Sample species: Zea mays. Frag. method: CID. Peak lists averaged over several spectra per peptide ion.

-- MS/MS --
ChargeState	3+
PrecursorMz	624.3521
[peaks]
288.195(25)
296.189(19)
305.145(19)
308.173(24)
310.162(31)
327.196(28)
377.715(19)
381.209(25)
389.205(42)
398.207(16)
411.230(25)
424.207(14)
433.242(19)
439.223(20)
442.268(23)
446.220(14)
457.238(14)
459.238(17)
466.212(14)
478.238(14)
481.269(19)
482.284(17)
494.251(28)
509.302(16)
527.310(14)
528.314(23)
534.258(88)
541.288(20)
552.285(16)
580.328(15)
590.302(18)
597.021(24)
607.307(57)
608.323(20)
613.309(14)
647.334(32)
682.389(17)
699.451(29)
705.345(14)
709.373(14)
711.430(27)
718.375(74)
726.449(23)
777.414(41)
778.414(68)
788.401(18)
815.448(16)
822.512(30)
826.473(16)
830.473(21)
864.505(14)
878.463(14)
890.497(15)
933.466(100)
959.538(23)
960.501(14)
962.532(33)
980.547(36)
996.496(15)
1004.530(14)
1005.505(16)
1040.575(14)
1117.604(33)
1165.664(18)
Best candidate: NLVSLINIAGGTAIGLC[Carbamidomethyl]GK
Match confidence: probable
Formula: C81H143N23O25S
Calculated mass: 1870.0346 Da
Share of listed intensity explained: 31%
Residues whose order the peaks leave open: N1-V3, S4-L5, I6-N7, I8-A9, G10-T12, G15-K19
Assigned peaks: 310.162 [b3-NH3], 327.196 [b3], 494.251 [y11-NH3++], 509.302 [b5-H2O], 527.310 [b5], 534.258 [y5], 607.307 [y13-H2O++], 647.334 [y6], 718.375 [y7], 933.466 [y10], 1117.604 [y12]